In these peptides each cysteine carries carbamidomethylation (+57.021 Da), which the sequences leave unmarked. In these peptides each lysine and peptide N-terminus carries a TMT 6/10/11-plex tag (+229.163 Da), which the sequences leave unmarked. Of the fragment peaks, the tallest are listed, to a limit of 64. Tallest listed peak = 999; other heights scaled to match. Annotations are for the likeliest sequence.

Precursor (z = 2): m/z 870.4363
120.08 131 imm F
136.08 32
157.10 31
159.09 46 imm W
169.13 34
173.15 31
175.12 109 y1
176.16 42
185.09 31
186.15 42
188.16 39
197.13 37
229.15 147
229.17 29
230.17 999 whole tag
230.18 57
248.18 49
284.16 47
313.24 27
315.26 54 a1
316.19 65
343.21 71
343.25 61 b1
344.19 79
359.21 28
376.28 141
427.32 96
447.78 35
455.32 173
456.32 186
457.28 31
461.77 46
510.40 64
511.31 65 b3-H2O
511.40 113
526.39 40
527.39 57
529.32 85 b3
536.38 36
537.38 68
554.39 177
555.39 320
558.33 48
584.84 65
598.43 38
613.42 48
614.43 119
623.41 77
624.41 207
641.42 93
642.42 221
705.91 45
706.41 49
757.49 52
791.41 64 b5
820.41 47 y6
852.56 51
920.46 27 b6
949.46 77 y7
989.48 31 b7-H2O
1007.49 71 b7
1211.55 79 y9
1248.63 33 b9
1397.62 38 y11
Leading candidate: LADFDESIQWMR
Estimated probability: 99%
Intensity explained: 36%
Bonds covered: 7 of 11
Taxon: Rattus norvegicus
Neutral mass: 1738.858 Da

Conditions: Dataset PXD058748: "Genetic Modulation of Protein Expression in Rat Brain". Taxonomy: Rattus norvegicus. Sample details: material: whole brain. Digestion was done with trypsin. Acquisition details: instrument Orbitrap Fusion, fragmentation HCD.